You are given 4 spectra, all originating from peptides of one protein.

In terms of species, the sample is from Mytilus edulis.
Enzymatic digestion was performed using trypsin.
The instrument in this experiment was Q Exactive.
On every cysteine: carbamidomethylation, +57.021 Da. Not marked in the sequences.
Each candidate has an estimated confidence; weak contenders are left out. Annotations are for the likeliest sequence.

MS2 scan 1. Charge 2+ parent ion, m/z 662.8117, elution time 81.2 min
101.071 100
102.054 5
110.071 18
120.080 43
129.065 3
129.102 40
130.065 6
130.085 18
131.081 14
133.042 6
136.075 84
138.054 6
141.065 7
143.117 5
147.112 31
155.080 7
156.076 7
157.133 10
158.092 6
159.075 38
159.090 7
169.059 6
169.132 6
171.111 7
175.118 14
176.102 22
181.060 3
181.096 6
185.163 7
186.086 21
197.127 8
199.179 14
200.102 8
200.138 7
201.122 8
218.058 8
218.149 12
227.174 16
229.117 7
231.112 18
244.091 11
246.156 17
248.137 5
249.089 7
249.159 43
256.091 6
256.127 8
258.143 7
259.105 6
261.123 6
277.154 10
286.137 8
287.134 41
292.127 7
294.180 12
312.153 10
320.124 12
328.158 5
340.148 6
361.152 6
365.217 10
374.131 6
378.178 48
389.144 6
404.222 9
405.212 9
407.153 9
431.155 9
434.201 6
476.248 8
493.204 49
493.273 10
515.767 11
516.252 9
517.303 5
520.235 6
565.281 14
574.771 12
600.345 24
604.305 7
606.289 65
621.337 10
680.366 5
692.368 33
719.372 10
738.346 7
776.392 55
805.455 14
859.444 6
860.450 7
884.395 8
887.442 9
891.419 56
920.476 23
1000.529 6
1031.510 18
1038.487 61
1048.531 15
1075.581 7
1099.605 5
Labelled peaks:
147.11 y1
218.15 y2
378.18 y3
493.20 y4
606.29 y5
719.37 y6
776.39 y7
891.42 y8
1038.49 y9
159.08 b2
287.13 b3
434.20 b4
129.10 y1-H2O
130.09 y1-NH3
200.14 y2-H2O
201.12 y2-NH3
361.15 y3-NH3
574.77 y10-H2O²⁺
141.07 b2-H2O
131.08 a2
286.14 int. DGI
320.12 int. FDG
389.14 int. IDC
101.07 immonium Q
120.08 immonium F
133.04 immonium C(cam)
Matches:
  TGQFDGIIDCAK (99%)

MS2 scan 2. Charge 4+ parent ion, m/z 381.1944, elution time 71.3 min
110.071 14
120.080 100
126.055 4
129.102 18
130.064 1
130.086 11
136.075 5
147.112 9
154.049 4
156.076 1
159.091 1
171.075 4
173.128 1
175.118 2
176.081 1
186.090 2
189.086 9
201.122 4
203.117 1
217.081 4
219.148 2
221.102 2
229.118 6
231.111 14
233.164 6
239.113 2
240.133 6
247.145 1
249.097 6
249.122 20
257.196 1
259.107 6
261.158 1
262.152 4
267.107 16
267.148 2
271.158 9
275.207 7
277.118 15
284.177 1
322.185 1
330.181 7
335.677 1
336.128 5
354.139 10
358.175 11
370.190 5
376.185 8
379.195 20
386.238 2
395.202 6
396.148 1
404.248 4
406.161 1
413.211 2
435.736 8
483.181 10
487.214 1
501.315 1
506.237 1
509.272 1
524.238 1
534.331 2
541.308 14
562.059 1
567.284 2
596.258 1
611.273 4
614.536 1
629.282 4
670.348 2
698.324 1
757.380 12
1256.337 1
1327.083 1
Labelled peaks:
147.11 y1
275.21 y2
404.25 y3
541.31 y4
271.16 y4²⁺
670.35 y5
335.68 y5²⁺
757.38 y6
379.20 y6²⁺
435.74 y7²⁺
509.27 y8²⁺
277.12 b2
376.19 b3
129.10 y1-H2O
130.09 y1-NH3
257.20 y2-H2O
386.24 y3-H2O
262.15 y4-H2O²⁺
370.19 y6-H2O²⁺
259.11 b2-H2O
358.18 b3-H2O
487.21 b4-H2O
249.12 a2
173.13 int. IS-CO
189.09 int. SE-CO
201.12 int. IS
217.08 int. SE
219.15 int. FV-CO
229.12 int. VE
233.16 int. FI-CO
239.11 int. EH-CO
247.15 int. FV
249.10 int. EH-H2O
261.16 int. FI
267.11 int. EH
336.13 int. SEH-H2O
354.14 int. SEH
395.20 int. HEK
396.15 int. EHE
483.18 int. SEHE
110.07 immonium H
120.08 immonium F
Matches:
  EFVEFISEHEKK (99%)

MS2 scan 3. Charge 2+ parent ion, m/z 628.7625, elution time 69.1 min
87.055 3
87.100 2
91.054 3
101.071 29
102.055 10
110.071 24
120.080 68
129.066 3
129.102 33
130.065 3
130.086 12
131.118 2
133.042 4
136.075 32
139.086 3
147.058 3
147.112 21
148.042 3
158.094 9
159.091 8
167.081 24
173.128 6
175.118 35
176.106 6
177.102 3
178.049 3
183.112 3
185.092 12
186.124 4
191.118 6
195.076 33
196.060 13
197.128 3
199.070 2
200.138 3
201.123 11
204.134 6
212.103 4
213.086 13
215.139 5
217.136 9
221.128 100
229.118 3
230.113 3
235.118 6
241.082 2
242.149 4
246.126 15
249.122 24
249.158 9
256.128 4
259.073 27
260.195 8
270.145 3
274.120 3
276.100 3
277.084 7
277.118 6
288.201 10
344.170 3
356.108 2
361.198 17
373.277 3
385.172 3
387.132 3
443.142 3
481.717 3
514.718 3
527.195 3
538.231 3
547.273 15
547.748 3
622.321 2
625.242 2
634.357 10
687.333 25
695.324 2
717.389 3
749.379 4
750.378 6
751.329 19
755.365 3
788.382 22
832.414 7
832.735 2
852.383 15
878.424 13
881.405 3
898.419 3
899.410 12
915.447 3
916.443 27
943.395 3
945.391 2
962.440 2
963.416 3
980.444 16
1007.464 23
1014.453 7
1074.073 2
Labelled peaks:
175.12 y1
361.20 y2
547.27 y3
751.33 y5
852.38 y6
980.44 y7
277.08 b2
158.09 y1-NH3
344.17 y2-NH3
687.33 y5-CH4SO
788.38 y6-CH4SO
916.44 y7-CH4SO
962.44 y7-H2O
963.42 y7-NH3
481.72 y7-H2O²⁺
213.09 b2-CH4SO
259.07 b2-H2O
387.13 b3-H2O
102.06 a1
101.07 immonium Q
159.09 immonium W
Matches:
  EM(+15.99)QTGM(+15.99)WWR (99%)

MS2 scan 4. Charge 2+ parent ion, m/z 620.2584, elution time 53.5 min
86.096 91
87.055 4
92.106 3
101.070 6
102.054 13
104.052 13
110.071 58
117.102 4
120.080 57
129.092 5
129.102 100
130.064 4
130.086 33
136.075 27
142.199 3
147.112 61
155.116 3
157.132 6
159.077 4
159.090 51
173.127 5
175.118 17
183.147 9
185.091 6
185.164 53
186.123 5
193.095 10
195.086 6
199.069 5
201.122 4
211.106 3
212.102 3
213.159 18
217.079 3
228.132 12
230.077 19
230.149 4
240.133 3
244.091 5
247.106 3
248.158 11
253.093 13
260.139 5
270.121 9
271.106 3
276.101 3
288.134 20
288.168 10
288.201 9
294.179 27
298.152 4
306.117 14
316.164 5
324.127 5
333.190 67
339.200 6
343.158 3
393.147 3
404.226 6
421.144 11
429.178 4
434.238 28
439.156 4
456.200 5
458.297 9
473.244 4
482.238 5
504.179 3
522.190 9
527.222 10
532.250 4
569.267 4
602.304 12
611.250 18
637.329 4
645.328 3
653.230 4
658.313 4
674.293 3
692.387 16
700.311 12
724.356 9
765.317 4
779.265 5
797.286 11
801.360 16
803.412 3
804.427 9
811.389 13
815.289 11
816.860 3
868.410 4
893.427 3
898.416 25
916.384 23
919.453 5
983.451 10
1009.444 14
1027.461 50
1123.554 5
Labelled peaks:
147.11 y1
294.18 y2
482.24 y4
569.27 y5
700.31 y6
801.36 y7
916.38 y8
527.22 y9²⁺
324.13 b3
439.16 b4
815.29 b8
129.10 y1-H2O
130.09 y1-NH3
306.12 b3-H2O
421.14 b4-H2O
522.19 b5-H2O
653.23 b6-H2O
797.29 b8-H2O
102.05 a1
159.08 a2
611.25 parent-H2O²⁺
276.10 int. MSG
104.05 immonium M
110.07 immonium H
120.08 immonium F
Matches:
  EGHDTMSGMFK (99%)
Likely co-fragmented peptide: VIESSSGYELR (2+, m/z 620.31): y1 175.12, b2 213.16, y2 288.20, y5 637.33, y6 724.36, y7 811.39, y8 898.42, y9 1027.46

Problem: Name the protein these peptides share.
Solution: SLC25A23S (MEDL_18831, A0A8S3RCR9).

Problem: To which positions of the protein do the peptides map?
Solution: EFVEFISEHEKK (74-85), EMQTGMWWR (185-193), TGQFDGIIDCAK (318-329), EGHDTMSGMFK (413-423).

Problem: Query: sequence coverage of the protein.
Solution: Covered: 44 of 468 residues = 9%.